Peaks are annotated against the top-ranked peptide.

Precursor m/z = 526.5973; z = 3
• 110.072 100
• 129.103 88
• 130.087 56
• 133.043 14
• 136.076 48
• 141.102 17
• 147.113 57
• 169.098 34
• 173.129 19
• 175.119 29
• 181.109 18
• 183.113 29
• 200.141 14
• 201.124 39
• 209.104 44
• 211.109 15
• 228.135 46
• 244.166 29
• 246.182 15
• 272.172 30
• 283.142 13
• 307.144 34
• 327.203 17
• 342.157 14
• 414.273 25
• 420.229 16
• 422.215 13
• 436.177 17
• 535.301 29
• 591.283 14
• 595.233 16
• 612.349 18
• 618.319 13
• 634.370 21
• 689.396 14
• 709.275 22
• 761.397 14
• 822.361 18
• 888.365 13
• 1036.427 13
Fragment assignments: y1 (147.113) | y2 (246.182) | y4 (414.273) | b7 (888.365) | y1-H2O (129.103) | y1-NH3 (130.087) | b7-NH3 2+ (436.177) | Imm-Y (136.076)
What it could be:
* KEERDDDYLPAVK, 0.90
Precursor error: -2.0 ppm
Bonds covered: 4 of 12
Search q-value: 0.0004
Measured neutral mass: 1576.770 Da
Stretches of unproven order: K1-D7, Y8-L9, P10-A11

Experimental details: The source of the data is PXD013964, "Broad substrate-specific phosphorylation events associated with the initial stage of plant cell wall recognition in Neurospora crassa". Material from Neurospora crassa was analysed. Conditions of this sample: strain: FGSC 2489; genotype: wild type; medium: Vogel's salts, pre-grown on 2% sucrose; treatment: cellobiose; dose: 0.5%; time: 2 minute. The proteins were cleaved with trypsin. Mass spectrometer: Q Exactive.